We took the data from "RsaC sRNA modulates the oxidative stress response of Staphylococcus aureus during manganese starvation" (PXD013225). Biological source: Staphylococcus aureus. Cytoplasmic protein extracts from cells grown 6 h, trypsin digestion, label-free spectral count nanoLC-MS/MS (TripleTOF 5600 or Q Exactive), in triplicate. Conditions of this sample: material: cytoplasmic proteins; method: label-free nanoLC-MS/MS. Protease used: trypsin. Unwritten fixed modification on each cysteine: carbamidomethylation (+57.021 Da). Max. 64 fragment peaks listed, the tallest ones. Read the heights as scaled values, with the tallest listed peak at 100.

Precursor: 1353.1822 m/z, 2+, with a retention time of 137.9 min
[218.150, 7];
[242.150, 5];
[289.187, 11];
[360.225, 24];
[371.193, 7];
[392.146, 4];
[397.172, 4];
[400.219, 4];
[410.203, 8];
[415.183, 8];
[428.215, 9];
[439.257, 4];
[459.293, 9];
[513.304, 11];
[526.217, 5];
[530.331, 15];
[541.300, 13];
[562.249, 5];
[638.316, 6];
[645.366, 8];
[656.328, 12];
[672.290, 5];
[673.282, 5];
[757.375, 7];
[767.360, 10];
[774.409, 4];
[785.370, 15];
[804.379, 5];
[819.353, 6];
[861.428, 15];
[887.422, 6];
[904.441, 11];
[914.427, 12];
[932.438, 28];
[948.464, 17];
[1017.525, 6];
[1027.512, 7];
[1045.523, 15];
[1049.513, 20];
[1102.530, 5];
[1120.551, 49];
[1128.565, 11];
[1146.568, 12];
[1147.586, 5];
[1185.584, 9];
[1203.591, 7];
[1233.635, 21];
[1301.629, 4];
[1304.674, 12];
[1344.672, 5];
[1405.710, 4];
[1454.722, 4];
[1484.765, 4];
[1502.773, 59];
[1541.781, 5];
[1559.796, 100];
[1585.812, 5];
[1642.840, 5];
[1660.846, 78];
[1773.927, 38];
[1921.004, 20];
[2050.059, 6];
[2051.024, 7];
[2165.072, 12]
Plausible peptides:
1. AGIEGLDEFLTGPTAIATSSEDAVAAAK, probability 99%
Error: +2.0 ppm
Matched intensity: 91%
Cleavages seen: 22 of 27
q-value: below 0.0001
Protein: Large ribosomal subunit protein uL10 (rplJ, P66048)
Protein positions: 67-94
Protein's organism: Staphylococcus aureus
Fragment matches: y17 1559.796, y18 1660.846, y16 1502.773, y12 1120.551, y19 1773.927, b9 932.438, y4 360.225, y13 1233.635, y11 1049.513, y20 1921.004, y10 948.464, b8 785.370, y9 861.428, y6 530.331, b10 1045.523, b6 541.300, y14 1304.674, b7 656.328, b11 1146.568, b9-18 914.427, y22 2165.072, y3 289.187, y6-17 513.304, a9 904.441, b11-18 1128.565, b8-18 767.360, b12-18 1185.584, b5 428.215, y5 459.293, b5-18 410.203, internal-EGLD 415.183, y8-17 757.375, b4 371.193, b12 1203.591, y2 218.150, b10-18 1027.512, b7-18 638.316, a10 1017.525, b16 1585.812, parent-17^2+ 1344.672, y17-18 1541.781, y18-18 1642.840, b3 242.150, y12-18 1102.530, y16-18 1484.765, y15 1405.710, internal-DEF 392.146, a5 400.219, b15-18 1454.722